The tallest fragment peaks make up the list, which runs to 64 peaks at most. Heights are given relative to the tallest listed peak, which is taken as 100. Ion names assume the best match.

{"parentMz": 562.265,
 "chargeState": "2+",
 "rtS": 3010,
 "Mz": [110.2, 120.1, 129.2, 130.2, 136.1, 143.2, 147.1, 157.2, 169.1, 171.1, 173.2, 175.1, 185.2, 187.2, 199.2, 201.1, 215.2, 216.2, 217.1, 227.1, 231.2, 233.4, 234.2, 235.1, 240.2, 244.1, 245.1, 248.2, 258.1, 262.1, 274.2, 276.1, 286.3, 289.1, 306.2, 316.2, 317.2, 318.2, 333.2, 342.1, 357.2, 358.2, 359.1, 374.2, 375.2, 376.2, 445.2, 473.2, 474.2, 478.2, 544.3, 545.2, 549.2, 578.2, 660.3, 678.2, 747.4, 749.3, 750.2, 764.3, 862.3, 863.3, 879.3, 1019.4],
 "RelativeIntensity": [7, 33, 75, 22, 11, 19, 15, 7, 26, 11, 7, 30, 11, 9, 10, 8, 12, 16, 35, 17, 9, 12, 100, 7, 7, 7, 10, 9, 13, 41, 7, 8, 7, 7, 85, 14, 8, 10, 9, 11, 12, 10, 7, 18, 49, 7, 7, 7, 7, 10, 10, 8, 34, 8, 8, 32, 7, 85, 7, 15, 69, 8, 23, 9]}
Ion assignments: 175.1 = y1 +R, 306.2 = y2 +M, 478.2 = y4 +GD, 549.2 = y5 +A, 678.2 = y6 +E, 749.3 = y7 +A, 862.3 = y8 +L, 262.1 = b2 +NF, 375.2 = b3 +L, 157.2 = y1-H2O, 289.1 = y2-NH3, 660.3 = y6-H2O, 244.1 = b2-H2O, 245.1 = b2-NH3, 357.2 = b3-H2O, 234.2 = a2, 120.1 = immonium F, 376.2 = b3 iso1, 750.2 = y7 iso1, 863.3 = y8 iso1
Candidate sequences: {"NFLAEAGDMR": "99%"}
PTMs: none; Theoretical neutral mass: 1122.5128 Da; Share of listed intensity explained: 53%; Backbone bonds with an ion: 7 of 9; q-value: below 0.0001; Residues the ladder does not order: N1-F2, G7-D8

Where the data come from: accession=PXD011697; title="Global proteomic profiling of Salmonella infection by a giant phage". Sample source (organism): Salmonella phage SPN3US. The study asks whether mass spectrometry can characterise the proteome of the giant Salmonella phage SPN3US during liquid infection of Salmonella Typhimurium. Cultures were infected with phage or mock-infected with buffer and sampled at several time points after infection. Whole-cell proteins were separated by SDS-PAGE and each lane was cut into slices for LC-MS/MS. Experimental condition: material: cells; medium: M9CA medium with glucose. The protease used was trypsin. Acquisition instrument: Orbitrap Fusion Lumos. Fragment m/z values are accurate only to about 0.5.